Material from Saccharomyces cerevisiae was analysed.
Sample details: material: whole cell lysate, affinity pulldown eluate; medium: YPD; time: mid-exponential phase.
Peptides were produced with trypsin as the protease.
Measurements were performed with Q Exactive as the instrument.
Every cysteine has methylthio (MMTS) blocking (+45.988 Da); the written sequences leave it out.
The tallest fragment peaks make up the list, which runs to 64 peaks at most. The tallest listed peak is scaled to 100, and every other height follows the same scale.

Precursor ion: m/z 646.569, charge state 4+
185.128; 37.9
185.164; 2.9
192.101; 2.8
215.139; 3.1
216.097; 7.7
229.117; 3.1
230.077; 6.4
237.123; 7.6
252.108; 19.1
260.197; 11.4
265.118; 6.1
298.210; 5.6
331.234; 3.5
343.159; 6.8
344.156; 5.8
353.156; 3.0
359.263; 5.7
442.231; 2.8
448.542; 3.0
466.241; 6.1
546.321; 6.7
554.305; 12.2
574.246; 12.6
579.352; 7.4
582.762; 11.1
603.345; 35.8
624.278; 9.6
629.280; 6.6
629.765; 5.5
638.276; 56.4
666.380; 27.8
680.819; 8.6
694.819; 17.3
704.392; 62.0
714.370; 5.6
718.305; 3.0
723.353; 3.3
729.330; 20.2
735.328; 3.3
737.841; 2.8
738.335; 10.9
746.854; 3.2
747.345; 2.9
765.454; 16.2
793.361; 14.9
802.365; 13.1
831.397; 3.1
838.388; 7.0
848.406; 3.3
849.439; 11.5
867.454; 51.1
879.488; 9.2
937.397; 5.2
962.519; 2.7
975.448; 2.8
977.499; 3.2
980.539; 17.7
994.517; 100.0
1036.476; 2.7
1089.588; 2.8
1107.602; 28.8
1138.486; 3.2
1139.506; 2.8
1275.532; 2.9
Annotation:
260.20: y2 +LK
331.23: y3 +A
546.32: y5 +TN
603.35: y6 +G
704.39: y7 +T
867.45: y8 +Y
980.54: y9 +I
252.11: b2 +HN
353.16: b3 +T
466.24: b4 +L
723.35: b6 +WA
838.39: b7 +D
975.45: b8 +H
574.25: b10++ +GD
638.28: b11++ +Q
694.82: b12++ +I
738.34: b13++ +S
802.37: b14++ +Q
849.44: y8-H2O
962.52: y9-H2O
629.77: b11-NH3++
729.33: b13-H2O++
793.36: b14-H2O++
185.13: internal AL
215.14: internal TL
216.10: internal NT
237.12: internal YT-CO
265.12: internal YT
344.16: internal GTNA
Peptide matches: {"HNTLWADHGDQISQIYTGTNALK": 0.99}
Mods: none; Backbone bonds with an ion: 17 of 22; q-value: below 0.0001; Precursor neutral mass: 2582.247 Da